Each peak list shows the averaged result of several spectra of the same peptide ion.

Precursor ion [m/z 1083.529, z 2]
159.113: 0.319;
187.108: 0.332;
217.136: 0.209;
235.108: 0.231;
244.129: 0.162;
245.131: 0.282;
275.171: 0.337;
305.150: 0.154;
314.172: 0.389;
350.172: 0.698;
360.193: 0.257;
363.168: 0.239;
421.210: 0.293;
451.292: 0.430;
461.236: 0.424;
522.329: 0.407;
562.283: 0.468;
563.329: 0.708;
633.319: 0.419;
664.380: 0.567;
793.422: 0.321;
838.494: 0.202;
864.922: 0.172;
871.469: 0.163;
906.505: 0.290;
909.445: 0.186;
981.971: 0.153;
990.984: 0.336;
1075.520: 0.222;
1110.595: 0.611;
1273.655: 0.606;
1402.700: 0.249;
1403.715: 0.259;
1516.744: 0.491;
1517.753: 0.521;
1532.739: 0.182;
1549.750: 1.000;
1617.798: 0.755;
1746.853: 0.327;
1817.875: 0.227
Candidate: SVYAQTNEYGFLETPYRK (firm)
Elemental formula: C99H144N24O31; Calculated monoisotopic mass: 2165.0429 Da; Matched intensity: 54%; Bonds covered: 12 of 17; Protein: DNA-directed RNA polymerase subunit beta (rpoB, P0A8V2); Protein's organism: Escherichia coli
Annotation:
ion	m/z
y4	563.329
y5 +T	664.380
y6 +E	793.422
y7 +L	906.505
y9 +GF	1110.595
y10 +Y	1273.655
y11 +E	1402.700
y12 +N	1516.744
y13 +T	1617.798
b2 +SV	187.108
b3 +Y	350.172
b4 +A	421.210
y14-NH3^2	864.922
y16-NH3^2	981.971
a2	159.113
int. YA	235.108
int. YAQ	363.168
y11 M+1	1403.715
y12 M+1	1517.753

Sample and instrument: Source species: Escherichia coli. Peptide fragmentation: HCD.